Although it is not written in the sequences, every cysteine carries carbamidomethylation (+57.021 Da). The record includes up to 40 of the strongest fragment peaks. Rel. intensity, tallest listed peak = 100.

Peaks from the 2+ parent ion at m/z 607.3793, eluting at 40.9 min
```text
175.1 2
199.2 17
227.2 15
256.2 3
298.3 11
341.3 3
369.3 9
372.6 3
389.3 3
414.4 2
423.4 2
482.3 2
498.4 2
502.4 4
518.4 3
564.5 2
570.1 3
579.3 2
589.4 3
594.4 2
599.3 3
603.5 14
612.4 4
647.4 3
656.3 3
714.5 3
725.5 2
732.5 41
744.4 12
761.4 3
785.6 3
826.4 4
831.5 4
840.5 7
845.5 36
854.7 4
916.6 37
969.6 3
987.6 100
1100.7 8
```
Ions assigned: y1 +R at 175.1, y3 +LT at 389.3, y4 +L at 502.4, y5 +T at 603.5, y6 +E at 732.5, y7 +I at 845.5, y7 2+ at 423.4, y8 +A at 916.6, y9 +A at 987.6, y10 +L at 1100.7, b2 +LL at 227.2, b3 +A at 298.3, b4 +A at 369.3, b5 +I at 482.3, y6-H2O at 714.5, y9-H2O at 969.6, b6-NH3 at 594.4, a2 at 199.2, a4 at 341.3
Ranked matches:
#1 LLAAIETLLTR	near certain
Mods: none
Formula: C55H100N14O16
Bond coverage: 9 of 10
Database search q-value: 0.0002

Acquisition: Experimental condition: run type: fraction series; organism: Candidatus Nanohaloarchaeum antarcticus with Halorubrum lacusprofundi (enrichment co-culture); material: cells (whole cell protein extract); extract: SDS-PAGE gel slice, in-gel trypsin digest; fraction: gel slice below 52 kDa. Protease: trypsin. The spectra were recorded on Orbitrap Fusion Lumos. Low-resolution MS/MS; allow 0.5 m/z on fragment masses.